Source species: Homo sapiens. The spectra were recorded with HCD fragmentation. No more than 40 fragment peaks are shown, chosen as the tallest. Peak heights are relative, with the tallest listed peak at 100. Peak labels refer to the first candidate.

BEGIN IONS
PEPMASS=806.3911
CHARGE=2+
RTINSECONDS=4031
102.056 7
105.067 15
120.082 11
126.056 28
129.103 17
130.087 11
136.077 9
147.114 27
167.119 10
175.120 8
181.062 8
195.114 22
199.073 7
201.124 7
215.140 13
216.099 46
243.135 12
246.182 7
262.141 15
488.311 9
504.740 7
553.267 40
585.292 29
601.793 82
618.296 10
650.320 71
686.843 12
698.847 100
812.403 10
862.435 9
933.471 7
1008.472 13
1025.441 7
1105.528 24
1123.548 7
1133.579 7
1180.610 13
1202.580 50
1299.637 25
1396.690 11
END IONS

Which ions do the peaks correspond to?
y12 2+: 698.847
y10 2+: 601.793
y11 2+: 650.320
y10: 1202.580
b2: 216.099
y9 2+: 553.267
y5: 585.292
y1: 147.114
y11: 1299.637
y9: 1105.528
internal-PP: 195.114
y1-H2O: 129.103
y2: 262.141
y8: 1008.472
y1-NH3: 130.087
y12: 1396.690
internal-PP-CO: 167.119
internal-PPPYY: 618.296
Y immonium: 136.077
b2-NH3: 199.073
y8 2+: 504.740
E immonium: 102.056

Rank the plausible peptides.
SQPPPPPYYPPEDK
Assignment confidence: firm

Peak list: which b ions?
b2.

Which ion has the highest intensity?
What appears at m/z 698.847 is y12 2+, namely the last 12 residues (PPPPPYYPPEDK), charge 2+.